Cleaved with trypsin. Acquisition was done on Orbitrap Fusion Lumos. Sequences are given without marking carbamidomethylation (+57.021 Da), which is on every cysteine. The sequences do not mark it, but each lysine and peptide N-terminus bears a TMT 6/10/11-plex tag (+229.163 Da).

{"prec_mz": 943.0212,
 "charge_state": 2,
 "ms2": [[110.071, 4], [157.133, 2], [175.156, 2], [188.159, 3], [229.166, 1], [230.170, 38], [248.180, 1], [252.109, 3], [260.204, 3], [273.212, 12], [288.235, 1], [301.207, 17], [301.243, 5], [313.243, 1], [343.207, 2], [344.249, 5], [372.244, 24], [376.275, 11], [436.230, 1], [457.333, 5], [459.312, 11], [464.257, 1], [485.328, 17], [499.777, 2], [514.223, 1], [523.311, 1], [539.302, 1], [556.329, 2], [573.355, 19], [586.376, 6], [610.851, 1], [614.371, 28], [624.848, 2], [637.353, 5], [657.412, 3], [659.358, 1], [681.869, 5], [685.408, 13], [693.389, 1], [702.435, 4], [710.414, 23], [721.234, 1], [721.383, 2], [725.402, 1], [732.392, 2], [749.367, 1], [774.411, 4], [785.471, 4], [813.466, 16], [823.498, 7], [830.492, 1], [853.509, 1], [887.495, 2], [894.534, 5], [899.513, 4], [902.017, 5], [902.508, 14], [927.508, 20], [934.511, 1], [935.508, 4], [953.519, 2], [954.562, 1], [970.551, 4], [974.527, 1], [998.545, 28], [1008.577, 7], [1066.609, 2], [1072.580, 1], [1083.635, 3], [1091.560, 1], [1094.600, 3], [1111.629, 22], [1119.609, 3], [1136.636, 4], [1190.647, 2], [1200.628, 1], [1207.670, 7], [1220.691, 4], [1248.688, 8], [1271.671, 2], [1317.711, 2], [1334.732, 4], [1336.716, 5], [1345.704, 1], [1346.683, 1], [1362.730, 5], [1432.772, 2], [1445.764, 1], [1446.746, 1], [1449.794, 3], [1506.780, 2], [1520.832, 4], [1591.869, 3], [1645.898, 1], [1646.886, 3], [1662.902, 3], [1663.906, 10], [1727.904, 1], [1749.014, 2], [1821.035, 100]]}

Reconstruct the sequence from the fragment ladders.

In neutral form, the 2+ precursor at m/z 943.0212 has a mass of 1884.028 Da.

y-ion ladder, read starting at the C-terminus, from H2O plus a proton (19.018):
y1 376.275: +357.257 = K(+229.16)
y2 523.311: +147.036 = M(+15.99)
y3 637.353: +114.042 = N
y4 774.411: +137.058 = H
y5 887.495: +113.084 = L/I
y7 1072.580: +185.085 = a gap, perhaps A + N, or G + Q
y8 1200.628: +128.048 = Q
y9 1271.671: +71.043 = A
Difference between MH+ and the last y ion: 613.36 = a gap, left open

b ions read from the N-terminal end; the starting point is a proton (1.007):
b1 301.207: +300.200 = A with the terminal +229.16
b2 372.244: +71.037 = A
b3 485.328: +113.084 = L/I
b4 614.371: +129.043 = E
b5 685.408: +71.037 = A
b6 813.466: +128.058 = Q
b7 927.508: +114.042 = N
b8 998.545: +71.037 = A
b9 1111.629: +113.084 = L/I
b10 1248.688: +137.059 = H
b11 1362.730: +114.042 = N
MH+ - H2O - last b ion: 504.29 = a gap, perhaps K(+229.16) + M(+15.99)

It matches AALEAQNALHNM[Oxidation]K, which is 1884.029 Da by calculation. Telling L from I takes more than these masses.

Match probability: 99%
Fragment ions: 230.170 (intact tag) | 614.371 (b_4) | 998.545 (b_8) | 372.244 (b_2) | 710.414 (y_4-CH4SO) | 1111.629 (b_9) | 927.508 (b_7) | 573.355 (y_3-CH4SO) | 301.207 (b_1) | 485.328 (b_3) | 813.466 (b_6) | 685.408 (b_5) | 273.212 (a_1) | 376.275 (y_1) | 459.312 (y_2-CH4SO) | 1248.688 (b_10) | 823.498 (y_5-CH4SO) | 1207.670 (y_9-CH4SO) | 1008.577 (y_7-CH4SO) | 586.376 (a_4) | 344.249 (a_2) | 637.353 (y_3) | 681.869 (b_11++) | 894.534 (y_6-CH4SO) | 457.333 (a_3) | 1362.730 (b_11) | 1336.716 (y_10-CH4SO) | 774.411 (y_4) | 899.513 (a_7) | 1520.832 (y_12-CH4SO) | 1220.691 (a_10) | 785.471 (a_6) | 1136.636 (y_8-CH4SO) | 1334.732 (a_11) | 110.071 (imm. H) | 970.551 (a_8) | 657.412 (a_5) | 252.109 (internal HN) | 1094.600 (b_9-NH3) | 1449.794 (y_11-CH4SO) | 1083.635 (a_9) | 887.495 (y_5) | 624.848 (b_10++) | 1271.671 (y_9) | 1445.764 (b_12-CH4SO) | 523.311 (y_2) | 1072.580 (y_7) | 1345.704 (b_11-NH3) | 1200.628 (y_8) | 934.511 (parent-NH3++) | 436.230 (internal NALH)